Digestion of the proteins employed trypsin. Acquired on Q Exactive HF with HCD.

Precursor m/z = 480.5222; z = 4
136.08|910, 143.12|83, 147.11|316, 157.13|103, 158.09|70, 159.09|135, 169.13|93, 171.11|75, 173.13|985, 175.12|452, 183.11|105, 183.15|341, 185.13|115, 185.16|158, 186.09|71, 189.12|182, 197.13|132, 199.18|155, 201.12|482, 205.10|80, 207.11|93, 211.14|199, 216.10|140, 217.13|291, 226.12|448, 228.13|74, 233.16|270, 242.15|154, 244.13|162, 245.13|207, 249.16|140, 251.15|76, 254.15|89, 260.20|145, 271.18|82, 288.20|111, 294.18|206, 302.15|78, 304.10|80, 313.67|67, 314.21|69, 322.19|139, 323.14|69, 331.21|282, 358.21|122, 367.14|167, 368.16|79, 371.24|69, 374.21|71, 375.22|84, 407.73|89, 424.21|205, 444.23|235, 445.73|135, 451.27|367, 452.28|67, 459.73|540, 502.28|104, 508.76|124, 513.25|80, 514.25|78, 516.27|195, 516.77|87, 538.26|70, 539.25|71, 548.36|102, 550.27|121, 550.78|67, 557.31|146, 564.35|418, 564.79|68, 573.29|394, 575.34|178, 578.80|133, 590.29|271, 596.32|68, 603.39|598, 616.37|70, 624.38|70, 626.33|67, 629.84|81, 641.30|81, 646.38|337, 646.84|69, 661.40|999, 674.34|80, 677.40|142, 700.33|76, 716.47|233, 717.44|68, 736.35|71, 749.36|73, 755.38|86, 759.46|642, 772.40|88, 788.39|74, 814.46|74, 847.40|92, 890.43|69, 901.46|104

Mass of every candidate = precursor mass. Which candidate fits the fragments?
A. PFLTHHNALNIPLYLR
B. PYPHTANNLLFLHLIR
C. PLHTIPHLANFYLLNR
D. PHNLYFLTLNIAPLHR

Which one? A, PFLTHHNALNIPLYLR.

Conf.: 99%
Marked peaks: 661.40 y5, 136.08 Y immonium, 459.73 b8^2, 175.12 y1, 564.35 y4, 573.29 b10^2, 451.27 y3, 217.13 a2, 331.21 y5^2, 245.13 b2, 424.21 b7^2, 516.27 b9^2, 358.21 b3, 288.20 y2, 271.18 y2-17, 629.84 b11^2, 374.21 PLY internal, 158.09 y1-17, 564.79 b10-17^2, 596.32 b5